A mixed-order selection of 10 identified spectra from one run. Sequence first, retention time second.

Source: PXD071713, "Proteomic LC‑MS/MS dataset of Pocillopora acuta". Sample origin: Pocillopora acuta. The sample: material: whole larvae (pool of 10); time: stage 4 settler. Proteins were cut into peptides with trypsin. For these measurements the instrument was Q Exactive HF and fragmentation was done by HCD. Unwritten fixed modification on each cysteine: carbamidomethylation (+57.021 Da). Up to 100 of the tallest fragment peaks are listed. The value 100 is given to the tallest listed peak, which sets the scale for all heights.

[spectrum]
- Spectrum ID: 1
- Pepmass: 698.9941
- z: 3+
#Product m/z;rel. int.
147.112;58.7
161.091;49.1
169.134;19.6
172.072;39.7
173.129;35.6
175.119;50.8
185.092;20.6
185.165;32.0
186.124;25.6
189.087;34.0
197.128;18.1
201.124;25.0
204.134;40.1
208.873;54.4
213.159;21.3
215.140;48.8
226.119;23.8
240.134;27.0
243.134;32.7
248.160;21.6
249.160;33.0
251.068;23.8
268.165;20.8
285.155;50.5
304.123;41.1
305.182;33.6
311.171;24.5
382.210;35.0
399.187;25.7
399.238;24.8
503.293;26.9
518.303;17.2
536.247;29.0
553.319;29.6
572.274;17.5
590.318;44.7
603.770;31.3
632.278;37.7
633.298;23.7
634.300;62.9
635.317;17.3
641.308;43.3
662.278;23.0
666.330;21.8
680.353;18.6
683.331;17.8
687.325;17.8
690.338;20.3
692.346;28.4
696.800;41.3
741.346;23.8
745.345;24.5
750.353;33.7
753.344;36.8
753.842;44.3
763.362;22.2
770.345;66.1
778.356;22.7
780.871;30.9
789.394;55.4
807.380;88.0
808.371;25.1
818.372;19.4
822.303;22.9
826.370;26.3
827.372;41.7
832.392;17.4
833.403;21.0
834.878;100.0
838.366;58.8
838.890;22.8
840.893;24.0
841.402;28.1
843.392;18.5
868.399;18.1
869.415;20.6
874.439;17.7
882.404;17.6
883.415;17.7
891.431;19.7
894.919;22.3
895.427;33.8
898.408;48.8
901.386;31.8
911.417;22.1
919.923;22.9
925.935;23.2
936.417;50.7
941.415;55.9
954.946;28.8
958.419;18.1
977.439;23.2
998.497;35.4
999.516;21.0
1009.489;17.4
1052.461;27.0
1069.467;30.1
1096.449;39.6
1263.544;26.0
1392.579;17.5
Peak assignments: y1 (147.112); y2 (204.134); y3 (305.182); y5 (536.247); y6 (683.331); y7 (770.345); y8 (827.372); y9 (941.415); y10 (1069.467); y11++ (603.770); y12 (1263.544); y12++ (632.278); y13 (1392.579); y13++ (696.800); y14++ (753.344); y15++ (834.878); y16++ (891.431); y17++ (919.923); y2-H2O (186.124); y10-NH3 (1052.461); y15-NH3++ (826.370); y16-H2O++ (882.404); y17-NH3++ (911.417); b6-H2O (572.274); b10-NH3 (1009.489); int NGL (285.155); y14++ isotope (753.842)
Best hit: AANGLYIEGHQNGSFCATGK (confidence 99%)
Another precursor seems to contribute: HEFQVEMTCEGCSGAVTR, charge 3, m/z 699.96; its peaks: y1 (175.119); y5 (503.293); b5 (641.308); y7 (750.353); y8 (807.380); b7 (901.386); y9 (936.417); y10 (1096.449)
Eluted at 24.1 min

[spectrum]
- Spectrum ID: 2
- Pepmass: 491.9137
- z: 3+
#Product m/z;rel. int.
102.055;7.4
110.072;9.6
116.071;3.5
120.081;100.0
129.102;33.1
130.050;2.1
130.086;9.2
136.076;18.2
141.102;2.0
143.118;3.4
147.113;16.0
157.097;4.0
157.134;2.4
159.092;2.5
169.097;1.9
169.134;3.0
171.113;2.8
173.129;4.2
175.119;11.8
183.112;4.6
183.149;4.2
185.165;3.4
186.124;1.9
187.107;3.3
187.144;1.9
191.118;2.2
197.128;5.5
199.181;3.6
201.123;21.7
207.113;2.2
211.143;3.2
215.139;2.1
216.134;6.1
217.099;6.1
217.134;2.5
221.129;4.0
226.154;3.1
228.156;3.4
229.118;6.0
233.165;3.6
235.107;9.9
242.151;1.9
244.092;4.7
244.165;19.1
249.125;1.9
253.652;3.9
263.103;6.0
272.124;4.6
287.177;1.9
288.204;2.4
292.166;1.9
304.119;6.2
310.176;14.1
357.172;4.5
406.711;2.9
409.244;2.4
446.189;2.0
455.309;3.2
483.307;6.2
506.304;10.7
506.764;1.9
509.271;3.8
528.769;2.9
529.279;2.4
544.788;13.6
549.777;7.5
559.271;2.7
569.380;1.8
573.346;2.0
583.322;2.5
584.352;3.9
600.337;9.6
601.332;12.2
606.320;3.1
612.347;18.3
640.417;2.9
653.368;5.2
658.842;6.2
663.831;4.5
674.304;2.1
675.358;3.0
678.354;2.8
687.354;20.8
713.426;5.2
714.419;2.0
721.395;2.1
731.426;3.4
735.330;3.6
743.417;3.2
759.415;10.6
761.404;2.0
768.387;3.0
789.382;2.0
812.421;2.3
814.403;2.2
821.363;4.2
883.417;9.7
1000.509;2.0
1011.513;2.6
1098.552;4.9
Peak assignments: y1 (147.113); y2 (310.176); y3 (409.244); y4++ (253.652); y5 (653.368); y6 (768.387); y7 (883.417); y8 (1011.513); y9 (1098.552); y9++ (549.777); y10++ (606.320); y11++ (663.831); b2 (263.103); b7 (821.363); y1-H2O (129.102); y1-NH3 (130.086); y2-H2O (292.166); a2 (235.107); int SKDD (446.189); imm F (120.081); imm Y (136.076)
Best hit: FDISKDDFPVYK (confidence 99%)
Eluted at 32.1 min

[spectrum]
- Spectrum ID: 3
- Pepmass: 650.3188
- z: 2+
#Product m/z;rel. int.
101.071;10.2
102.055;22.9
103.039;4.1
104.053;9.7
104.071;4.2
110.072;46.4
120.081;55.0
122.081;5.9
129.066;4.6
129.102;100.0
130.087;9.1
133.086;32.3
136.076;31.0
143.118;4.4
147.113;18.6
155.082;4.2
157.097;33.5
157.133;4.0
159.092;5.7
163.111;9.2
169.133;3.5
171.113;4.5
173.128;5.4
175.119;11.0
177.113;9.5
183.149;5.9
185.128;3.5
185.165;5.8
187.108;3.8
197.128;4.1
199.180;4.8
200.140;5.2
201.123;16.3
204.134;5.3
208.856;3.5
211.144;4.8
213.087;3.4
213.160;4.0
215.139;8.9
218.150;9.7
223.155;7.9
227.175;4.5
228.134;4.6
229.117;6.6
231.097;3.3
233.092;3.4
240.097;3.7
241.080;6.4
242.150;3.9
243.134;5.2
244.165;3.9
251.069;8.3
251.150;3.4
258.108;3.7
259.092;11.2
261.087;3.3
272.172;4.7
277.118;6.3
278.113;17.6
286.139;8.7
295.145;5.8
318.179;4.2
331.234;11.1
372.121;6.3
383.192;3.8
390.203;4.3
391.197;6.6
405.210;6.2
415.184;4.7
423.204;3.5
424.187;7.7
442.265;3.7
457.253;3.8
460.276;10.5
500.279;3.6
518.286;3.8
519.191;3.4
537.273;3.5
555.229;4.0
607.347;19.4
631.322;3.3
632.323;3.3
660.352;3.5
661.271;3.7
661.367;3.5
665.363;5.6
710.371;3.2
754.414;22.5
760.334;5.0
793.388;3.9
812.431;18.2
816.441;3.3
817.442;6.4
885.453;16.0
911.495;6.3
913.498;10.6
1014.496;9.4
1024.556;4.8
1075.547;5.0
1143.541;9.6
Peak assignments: y1 (147.113); y2 (218.150); y3 (331.234); y4 (460.276); y5 (607.347); y6 (754.414); y7 (885.453); y8 (1014.496); y9 (1143.541); b2 (157.097); b3 (286.139); b4 (415.184); y1-NH3 (130.087); y2-H2O (200.140); y2-NH3 (201.123); y4-H2O (442.265); a2 (129.102); int FEL (390.203); int FFE (424.187); int FFEL (537.273); int EMFF (555.229); imm E (102.055); imm M (104.053); imm F (120.081)
Best hit: GVEEMFFELAK (confidence 99%)
Eluted at 45.4 min

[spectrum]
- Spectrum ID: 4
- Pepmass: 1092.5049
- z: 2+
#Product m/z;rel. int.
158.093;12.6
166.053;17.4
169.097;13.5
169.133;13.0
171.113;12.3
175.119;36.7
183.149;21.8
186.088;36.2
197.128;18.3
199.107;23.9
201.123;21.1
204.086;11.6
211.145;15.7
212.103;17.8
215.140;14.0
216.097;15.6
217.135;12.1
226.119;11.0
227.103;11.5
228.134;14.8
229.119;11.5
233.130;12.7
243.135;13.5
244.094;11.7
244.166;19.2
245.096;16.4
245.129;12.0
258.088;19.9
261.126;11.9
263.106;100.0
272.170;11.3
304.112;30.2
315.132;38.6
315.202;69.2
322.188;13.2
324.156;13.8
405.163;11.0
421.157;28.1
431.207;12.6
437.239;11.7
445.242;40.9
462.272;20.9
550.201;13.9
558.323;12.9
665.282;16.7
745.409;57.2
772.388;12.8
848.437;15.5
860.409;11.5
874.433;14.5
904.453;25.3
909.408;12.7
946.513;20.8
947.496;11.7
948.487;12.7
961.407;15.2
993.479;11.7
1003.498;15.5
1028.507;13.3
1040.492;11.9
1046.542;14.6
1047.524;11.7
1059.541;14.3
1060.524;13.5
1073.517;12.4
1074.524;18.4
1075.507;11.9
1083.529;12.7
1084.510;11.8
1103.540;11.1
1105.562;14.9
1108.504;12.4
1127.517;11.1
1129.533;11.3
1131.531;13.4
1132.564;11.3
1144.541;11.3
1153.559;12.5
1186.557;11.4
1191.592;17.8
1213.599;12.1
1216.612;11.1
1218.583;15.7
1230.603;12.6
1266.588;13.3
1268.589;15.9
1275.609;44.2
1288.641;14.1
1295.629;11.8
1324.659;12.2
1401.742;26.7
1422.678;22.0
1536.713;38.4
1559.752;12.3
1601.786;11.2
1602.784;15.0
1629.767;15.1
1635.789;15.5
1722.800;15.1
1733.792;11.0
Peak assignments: y3 (315.202); y4 (462.272); y6 (745.409); y7 (874.433); y8 (1003.498); y9 (1131.531); y10 (1218.583); y11 (1275.609); y12 (1422.678); y13 (1536.713); y14 (1635.789); y15 (1722.800); b2 (186.088); b3 (315.132); b8 (909.408); y2-NH3 (201.123); y4-NH3 (445.242); a2 (158.093); int PWF (431.207)
Best hit: NAEFSVNFGSQEEPWFPAK (confidence 99%)
Eluted at 42.1 min

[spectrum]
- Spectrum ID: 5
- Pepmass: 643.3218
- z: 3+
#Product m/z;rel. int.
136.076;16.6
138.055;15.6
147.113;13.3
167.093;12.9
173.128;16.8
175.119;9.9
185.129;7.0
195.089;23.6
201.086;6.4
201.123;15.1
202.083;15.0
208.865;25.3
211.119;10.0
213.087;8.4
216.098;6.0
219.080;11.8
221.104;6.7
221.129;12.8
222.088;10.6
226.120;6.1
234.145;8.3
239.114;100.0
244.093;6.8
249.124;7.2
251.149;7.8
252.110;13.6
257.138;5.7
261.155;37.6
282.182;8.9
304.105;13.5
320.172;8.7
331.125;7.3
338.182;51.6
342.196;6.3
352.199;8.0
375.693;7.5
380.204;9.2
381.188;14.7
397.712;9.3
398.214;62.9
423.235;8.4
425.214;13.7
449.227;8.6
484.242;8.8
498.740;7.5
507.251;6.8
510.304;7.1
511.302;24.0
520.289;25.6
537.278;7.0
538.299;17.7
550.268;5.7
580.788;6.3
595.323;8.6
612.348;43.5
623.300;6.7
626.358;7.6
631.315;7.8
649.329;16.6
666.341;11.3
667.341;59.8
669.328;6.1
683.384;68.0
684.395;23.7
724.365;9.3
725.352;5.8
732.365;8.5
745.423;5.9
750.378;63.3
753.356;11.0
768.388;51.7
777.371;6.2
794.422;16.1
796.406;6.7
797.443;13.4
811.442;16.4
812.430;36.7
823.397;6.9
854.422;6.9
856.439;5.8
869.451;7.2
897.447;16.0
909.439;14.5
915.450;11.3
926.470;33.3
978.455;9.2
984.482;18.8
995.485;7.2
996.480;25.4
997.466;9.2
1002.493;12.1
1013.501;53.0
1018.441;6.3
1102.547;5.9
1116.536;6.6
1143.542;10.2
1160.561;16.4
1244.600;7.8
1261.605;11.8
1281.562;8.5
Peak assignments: y1 (147.113); y2 (261.155); y3 (398.214); y4 (511.302); y5 (612.348); y6 (683.384); y6++ (342.196); y7 (812.430); y8 (926.470); y9 (1013.501); y9++ (507.251); y10 (1160.561); y10++ (580.788); y11 (1261.605); y11++ (631.315); b2 (239.114); b3 (338.182); b4 (425.214); b5 (538.299); b6 (667.341); b7 (768.388); b8 (915.450); b9 (1002.493); b10 (1116.536); b11++ (623.300); y3-H2O (380.204); y3-NH3 (381.188); y5-NH3 (595.323); y7-H2O (794.422); y7-H2O++ (397.712); y8-NH3 (909.439); y9-H2O (995.485); y9-NH3 (996.480); y9-NH3++ (498.740); y10-NH3 (1143.542); y11-NH3 (1244.600); b2-H2O (221.104); b3-H2O (320.172); b5-H2O (520.289); b6-H2O (649.329); b7-H2O (750.378); b7-H2O++ (375.693); b8-H2O (897.447); b8-H2O++ (449.227); b9-H2O (984.482); a2 (211.119); a5 (510.304); int SL-CO (173.128); int EA (201.086); int SL (201.123); int SN (202.083); int NE-CO (216.098); int TF-CO (221.129); int NE (244.093); int TF (249.124); int LH (251.149); int HN (252.110); int SNE (331.125); int TLH (352.199); int ATLH (423.235)
Best hit: THVSLETFSNEATLHNK (confidence 99%)
Eluted at 25.9 min

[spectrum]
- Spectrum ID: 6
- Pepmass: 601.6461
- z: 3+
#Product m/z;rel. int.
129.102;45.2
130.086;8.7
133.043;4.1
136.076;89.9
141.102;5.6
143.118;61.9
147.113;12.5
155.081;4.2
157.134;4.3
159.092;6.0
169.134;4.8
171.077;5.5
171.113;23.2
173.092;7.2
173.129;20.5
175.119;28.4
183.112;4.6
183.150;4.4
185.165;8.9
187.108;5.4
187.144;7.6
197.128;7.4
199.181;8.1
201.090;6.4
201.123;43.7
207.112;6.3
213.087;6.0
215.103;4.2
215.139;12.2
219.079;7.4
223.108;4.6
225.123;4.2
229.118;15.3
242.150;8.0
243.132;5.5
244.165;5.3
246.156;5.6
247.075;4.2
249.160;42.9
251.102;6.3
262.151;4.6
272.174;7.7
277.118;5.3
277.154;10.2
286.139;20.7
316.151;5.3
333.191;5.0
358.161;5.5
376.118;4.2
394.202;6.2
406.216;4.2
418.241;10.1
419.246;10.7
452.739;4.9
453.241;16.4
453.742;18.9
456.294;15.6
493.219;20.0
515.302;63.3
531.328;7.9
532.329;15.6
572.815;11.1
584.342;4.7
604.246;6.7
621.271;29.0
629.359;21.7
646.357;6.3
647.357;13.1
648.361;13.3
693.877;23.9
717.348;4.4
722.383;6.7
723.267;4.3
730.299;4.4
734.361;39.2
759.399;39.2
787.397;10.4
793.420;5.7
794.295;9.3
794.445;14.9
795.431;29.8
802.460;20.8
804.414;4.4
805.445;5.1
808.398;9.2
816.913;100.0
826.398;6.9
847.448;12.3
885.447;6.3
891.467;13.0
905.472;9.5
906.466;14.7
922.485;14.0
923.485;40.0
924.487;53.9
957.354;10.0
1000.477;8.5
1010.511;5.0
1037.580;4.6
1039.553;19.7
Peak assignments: y1 (175.119); y7 (802.460); y9++ (515.302); y10++ (572.815); y11++ (629.359); y12++ (693.877); y13++ (759.399); y14++ (816.913); b2 (171.113); b3 (286.139); y14-NH3++ (808.398); a2 (143.118); int ELD (358.161); int DME (376.118)
Best hit: AVDMELDARPFLGNVR (confidence 99%)
Eluted at 35.6 min

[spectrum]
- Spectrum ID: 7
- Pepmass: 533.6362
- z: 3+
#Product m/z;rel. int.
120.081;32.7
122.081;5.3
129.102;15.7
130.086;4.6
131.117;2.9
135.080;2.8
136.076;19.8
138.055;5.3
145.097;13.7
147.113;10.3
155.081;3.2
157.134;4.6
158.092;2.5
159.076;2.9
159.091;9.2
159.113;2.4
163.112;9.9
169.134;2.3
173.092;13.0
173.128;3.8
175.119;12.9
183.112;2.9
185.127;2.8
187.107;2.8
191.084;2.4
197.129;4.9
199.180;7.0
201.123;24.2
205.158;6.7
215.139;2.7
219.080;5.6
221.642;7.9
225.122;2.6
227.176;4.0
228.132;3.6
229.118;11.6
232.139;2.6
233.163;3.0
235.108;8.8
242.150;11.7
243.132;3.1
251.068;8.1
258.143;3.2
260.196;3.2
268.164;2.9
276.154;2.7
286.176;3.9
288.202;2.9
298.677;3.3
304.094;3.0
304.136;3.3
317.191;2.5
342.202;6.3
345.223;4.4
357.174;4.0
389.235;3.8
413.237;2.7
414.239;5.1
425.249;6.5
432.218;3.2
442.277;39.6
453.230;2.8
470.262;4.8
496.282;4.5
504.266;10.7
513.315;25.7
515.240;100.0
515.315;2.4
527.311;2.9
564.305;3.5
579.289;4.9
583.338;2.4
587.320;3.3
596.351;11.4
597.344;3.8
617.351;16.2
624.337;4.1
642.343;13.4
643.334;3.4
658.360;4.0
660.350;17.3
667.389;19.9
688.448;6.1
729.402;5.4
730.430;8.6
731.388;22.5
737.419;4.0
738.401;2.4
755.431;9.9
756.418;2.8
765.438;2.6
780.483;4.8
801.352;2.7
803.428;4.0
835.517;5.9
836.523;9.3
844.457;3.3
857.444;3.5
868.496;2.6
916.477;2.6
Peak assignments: y1 (175.119); y2 (288.202); y3 (345.223); y4 (442.277); y4++ (221.642); y5 (513.315); y6 (660.350); y7 (731.388); b2 (173.092); b3 (286.176); b4 (414.239); b6 (642.343); b7 (755.431); y1-NH3 (158.092); y4-NH3 (425.249); y6-CH4SO (596.351); y7-CH4SO (667.389); b2-H2O (155.081); b3-H2O (268.164); b6-H2O (624.337); b7-H2O (737.419); b7-NH3 (738.401); a2 (145.097); int LDL (342.202); int QLD (357.174); int DLLA (413.237); int LQLD (470.262)
Best hit: TALQLDLLAM(ox)APGLR (confidence 99%)
Eluted at 44.0 min

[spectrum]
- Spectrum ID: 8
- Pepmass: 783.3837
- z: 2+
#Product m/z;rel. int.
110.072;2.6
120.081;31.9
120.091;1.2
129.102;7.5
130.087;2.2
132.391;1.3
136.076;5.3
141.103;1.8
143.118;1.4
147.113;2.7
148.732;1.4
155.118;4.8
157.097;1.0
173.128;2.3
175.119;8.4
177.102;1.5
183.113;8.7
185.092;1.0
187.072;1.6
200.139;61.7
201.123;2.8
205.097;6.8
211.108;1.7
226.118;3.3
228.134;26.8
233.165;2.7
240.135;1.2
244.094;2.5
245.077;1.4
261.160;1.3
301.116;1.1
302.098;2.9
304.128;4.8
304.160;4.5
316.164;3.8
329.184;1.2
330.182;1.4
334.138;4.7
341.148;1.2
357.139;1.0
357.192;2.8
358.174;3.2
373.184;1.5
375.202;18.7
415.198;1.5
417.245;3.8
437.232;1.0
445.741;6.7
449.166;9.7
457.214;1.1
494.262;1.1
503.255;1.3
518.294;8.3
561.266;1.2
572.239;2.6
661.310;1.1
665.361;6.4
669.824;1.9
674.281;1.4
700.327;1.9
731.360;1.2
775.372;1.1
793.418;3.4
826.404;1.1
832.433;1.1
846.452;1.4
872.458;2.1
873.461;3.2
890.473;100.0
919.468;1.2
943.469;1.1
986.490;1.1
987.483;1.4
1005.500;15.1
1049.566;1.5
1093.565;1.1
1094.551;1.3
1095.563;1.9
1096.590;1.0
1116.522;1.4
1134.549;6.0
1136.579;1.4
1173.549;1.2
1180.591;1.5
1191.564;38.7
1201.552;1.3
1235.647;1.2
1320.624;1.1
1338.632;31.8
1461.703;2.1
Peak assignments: y1 (175.119); y2 (304.160); y3 (417.245); y4 (518.294); y5 (665.361); y6 (793.418); y7 (890.473); y7++ (445.741); y8 (1005.500); y8++ (503.255); y9 (1134.549); y10 (1191.564); y11 (1338.632); y11++ (669.824); b2 (228.134); b3 (375.202); b5 (561.266); y7-H2O (872.458); y8-H2O (987.483); y9-H2O (1116.522); y10-H2O (1173.549); y11-H2O (1320.624); y11-NH3++ (661.310); b2-NH3 (211.108); b3-H2O (357.192); b3-NH3 (358.174); b4-NH3 (415.198); a2 (200.139); int FG-CO (177.102); int GE (187.072); int FG (205.097); int PQ (226.118); int LF-CO (233.165); int ED (245.077); int LF (261.160); int GED (302.098); int FGE (334.138); int DPQ (341.148); int PQF (373.184); int FGED (449.166); imm F (120.081)
Best hit: NLFGEDPQFTIER (confidence 99%)
Eluted at 37.7 min

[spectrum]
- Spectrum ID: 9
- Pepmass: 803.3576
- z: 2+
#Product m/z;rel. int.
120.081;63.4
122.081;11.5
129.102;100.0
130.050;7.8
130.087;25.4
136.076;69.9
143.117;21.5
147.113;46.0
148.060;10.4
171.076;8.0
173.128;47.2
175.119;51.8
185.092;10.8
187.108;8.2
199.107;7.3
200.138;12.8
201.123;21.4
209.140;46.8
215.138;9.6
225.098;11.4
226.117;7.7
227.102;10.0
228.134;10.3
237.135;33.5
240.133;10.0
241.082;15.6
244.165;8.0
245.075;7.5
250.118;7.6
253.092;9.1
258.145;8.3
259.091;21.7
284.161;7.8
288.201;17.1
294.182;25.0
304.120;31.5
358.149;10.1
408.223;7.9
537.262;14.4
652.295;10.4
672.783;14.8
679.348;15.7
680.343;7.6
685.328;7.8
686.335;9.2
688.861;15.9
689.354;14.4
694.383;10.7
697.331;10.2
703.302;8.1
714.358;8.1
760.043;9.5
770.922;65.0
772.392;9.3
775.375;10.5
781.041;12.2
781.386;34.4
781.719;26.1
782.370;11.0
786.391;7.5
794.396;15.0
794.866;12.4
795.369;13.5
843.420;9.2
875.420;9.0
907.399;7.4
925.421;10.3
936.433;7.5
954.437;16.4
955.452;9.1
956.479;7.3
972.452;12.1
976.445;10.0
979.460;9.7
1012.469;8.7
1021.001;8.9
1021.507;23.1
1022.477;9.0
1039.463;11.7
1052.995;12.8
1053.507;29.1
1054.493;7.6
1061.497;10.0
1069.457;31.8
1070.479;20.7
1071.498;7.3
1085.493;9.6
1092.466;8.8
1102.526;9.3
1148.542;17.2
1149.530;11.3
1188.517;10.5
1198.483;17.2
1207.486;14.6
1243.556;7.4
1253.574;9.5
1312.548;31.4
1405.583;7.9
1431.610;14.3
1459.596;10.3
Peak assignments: y1 (147.113); y2 (294.182); y3 (408.223); y4 (537.262); y5 (652.295); y8 (1070.479); y11 (1405.583); y11++ (703.302); b2 (201.123); b8 (954.437); b9 (1069.457); b10 (1198.483); b11 (1312.548); b12 (1459.596); y1-H2O (129.102); y1-NH3 (130.087); b8-H2O (936.433); a2 (173.128); a12 (1431.610); imm F (120.081); imm Y (136.076)
Best hit: SIYGDRFDDENFK (confidence 85%)
Eluted at 26.2 min

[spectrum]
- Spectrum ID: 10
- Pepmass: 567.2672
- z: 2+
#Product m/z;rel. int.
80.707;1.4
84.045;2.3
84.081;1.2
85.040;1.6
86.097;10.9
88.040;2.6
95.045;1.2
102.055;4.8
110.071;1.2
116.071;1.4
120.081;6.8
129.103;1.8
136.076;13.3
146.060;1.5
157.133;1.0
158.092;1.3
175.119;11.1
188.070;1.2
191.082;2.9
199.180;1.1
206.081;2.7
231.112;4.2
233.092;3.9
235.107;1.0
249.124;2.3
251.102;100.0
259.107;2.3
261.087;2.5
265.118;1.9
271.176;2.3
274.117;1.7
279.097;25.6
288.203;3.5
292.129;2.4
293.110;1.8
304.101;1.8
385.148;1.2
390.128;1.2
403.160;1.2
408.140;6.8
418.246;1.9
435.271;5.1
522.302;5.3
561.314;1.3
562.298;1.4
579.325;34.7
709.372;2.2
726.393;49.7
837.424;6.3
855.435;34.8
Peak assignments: y1 (175.119); y2 (288.203); y3 (435.271); y4 (522.302); y5 (579.325); y6 (726.393); y7 (855.435); b2 (279.097); b3 (408.140); y1-NH3 (158.092); y2-NH3 (271.176); y3-NH3 (418.246); y5-H2O (561.314); y5-NH3 (562.298); y6-NH3 (709.372); y7-H2O (837.424); b2-H2O (261.087); b3-H2O (390.128); a1 (88.040); a2 (251.102); int SF (235.107); int YE-CO (265.118); int FGS-H2O (274.117); int FGS (292.129); int YE (293.110); imm E-H2O (84.045); imm L/I (86.097); imm E (102.055); imm F (120.081); imm Y (136.076)
Best hit: DYEFGSFLR (confidence 99%)
Eluted at 39.0 min